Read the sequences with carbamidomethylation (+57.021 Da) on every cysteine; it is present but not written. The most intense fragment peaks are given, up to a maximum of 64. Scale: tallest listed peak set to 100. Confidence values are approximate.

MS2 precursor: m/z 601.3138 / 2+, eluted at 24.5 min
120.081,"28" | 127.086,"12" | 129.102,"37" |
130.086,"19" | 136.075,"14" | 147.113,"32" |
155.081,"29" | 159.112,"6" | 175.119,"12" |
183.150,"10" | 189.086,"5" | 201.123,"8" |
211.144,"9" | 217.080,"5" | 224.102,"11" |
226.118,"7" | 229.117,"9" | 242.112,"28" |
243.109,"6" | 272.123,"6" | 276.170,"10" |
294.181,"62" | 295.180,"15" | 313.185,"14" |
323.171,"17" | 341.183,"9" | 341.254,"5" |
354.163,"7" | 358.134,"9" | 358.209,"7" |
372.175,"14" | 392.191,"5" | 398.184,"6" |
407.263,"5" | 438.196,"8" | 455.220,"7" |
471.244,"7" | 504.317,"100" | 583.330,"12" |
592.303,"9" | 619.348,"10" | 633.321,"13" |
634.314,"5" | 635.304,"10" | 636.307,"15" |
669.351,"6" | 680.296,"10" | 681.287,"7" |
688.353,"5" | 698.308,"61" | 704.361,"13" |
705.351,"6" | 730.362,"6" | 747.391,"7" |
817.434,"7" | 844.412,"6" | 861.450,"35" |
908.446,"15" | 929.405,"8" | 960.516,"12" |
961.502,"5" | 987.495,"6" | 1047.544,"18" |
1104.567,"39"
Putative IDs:
1. PGSVNQDPIFK	almost certain, 99%
Chemical formula: C54H84N14O17
Precursor error: -0.7 ppm
Cleavages seen: 10 of 10
Specificity: one end was not made by the enzyme
Order taken from the database: none
Fragment matches:
120.081,"28" = Imm-F | 127.086,"12" = a2 | 129.102,"37" = y1-H2O |
130.086,"19" = y1-NH3 | 136.075,"14" = n/a | 147.113,"32" = y1 |
155.081,"29" = b2 | 159.112,"6" = n/a | 175.119,"12" = n/a |
183.150,"10" = int(PI-CO) | 189.086,"5" = n/a | 201.123,"8" = n/a |
211.144,"9" = int(PI) | 217.080,"5" = n/a | 224.102,"11" = b3-H2O |
226.118,"7" = n/a | 229.117,"9" = n/a | 242.112,"28" = b3 |
243.109,"6" = int(NQ) | 272.123,"6" = n/a | 276.170,"10" = y2-H2O |
294.181,"62" = y2 | 295.180,"15" = n/a | 313.185,"14" = a4 |
323.171,"17" = b4-H2O | 341.183,"9" = b4 | 341.254,"5" = n/a |
354.163,"7" = n/a | 358.134,"9" = int(NQD) | 358.209,"7" = int(PIF) |
372.175,"14" = n/a | 392.191,"5" = n/a | 398.184,"6" = n/a |
407.263,"5" = y3 | 438.196,"8" = b5-NH3 | 455.220,"7" = b5 |
471.244,"7" = n/a | 504.317,"100" = y4 | 583.330,"12" = n/a |
592.303,"9" = precursor-H2O 2+ | 619.348,"10" = y5 | 633.321,"13" = n/a |
634.314,"5" = n/a | 635.304,"10" = n/a | 636.307,"15" = n/a |
669.351,"6" = n/a | 680.296,"10" = b7-H2O | 681.287,"7" = b7-NH3 |
688.353,"5" = n/a | 698.308,"61" = b7 | 704.361,"13" = n/a |
705.351,"6" = n/a | 730.362,"6" = n/a | 747.391,"7" = n/a |
817.434,"7" = n/a | 844.412,"6" = y7-NH3 | 861.450,"35" = y7 |
908.446,"15" = b9 | 929.405,"8" = n/a | 960.516,"12" = y8 |
961.502,"5" = n/a | 987.495,"6" = n/a | 1047.544,"18" = y9 |
1104.567,"39" = y10

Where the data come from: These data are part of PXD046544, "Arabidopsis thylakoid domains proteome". Sample organism: Arabidopsis thaliana. Sample details: strain: Col-0; genotype: wild type; material: thylakoid grana fraction. Protein cleavage by trypsin. Spectra were recorded on Q Exactive using HCD fragmentation.